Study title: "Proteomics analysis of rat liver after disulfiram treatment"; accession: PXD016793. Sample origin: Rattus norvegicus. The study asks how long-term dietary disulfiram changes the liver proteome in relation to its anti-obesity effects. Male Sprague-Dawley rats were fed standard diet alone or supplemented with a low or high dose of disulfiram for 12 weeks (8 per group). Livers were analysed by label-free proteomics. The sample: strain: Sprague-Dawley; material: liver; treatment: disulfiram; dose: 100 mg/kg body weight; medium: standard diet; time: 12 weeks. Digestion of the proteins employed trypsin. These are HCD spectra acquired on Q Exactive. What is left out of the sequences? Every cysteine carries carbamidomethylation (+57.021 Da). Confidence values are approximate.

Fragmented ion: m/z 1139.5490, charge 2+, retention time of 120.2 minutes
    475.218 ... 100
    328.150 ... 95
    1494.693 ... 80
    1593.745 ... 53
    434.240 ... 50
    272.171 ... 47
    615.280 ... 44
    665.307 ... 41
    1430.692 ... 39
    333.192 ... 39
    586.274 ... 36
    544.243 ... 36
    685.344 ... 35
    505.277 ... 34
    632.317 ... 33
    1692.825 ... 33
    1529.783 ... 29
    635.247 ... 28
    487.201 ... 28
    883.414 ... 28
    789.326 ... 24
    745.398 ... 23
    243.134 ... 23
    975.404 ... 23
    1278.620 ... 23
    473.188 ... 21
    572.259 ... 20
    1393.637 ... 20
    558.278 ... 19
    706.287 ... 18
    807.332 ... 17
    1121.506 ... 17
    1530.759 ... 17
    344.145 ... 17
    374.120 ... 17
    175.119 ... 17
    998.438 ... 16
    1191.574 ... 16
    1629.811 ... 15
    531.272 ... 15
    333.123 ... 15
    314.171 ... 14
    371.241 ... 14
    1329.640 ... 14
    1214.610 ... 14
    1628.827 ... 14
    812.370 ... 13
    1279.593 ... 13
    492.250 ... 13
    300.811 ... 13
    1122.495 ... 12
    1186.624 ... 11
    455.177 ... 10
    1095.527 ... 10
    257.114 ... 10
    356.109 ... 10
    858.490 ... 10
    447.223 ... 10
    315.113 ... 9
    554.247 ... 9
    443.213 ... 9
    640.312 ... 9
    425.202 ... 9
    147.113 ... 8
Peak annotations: [(175.119, "y1"), (272.171, "y2"), (371.241, "y3"), (531.272, "y4"), (632.317, "y5"), (745.398, "y6"), (858.490, "y7"), (1191.574, "y10"), (1278.620, "y11"), (1393.637, "y12"), (1494.693, "y13"), (1593.745, "y14"), (1692.825, "y15"), (243.134, "b2"), (487.201, "b4"), (586.274, "b5"), (685.344, "b6"), (1329.640, "y12-CH4SO"), (1430.692, "y13-CH4SO"), (1628.827, "y15-CH4SO"), (558.278, "a5"), (314.171, "DVV internal"), (344.145, "EDV internal"), (356.109, "EED-H2O internal"), (374.120, "EED internal"), (443.213, "EDVV internal"), (473.188, "EEDV internal")]
Proposed sequence: IEEDVVVTDSGM[Oxidation]ELLTCVPR
Estimated probability: 99%
Next best: nothing close
Modifications: oxidation on M12
Molecular formula: C95H160N24O36S2
Precursor mass error: -1.5 ppm
Intensity explained: 44%
Source protein: Xaa-Pro dipeptidase (Pepd, Q5I0D7)
Stretches of unproven order: I1-E2, E3-D4, G11-E13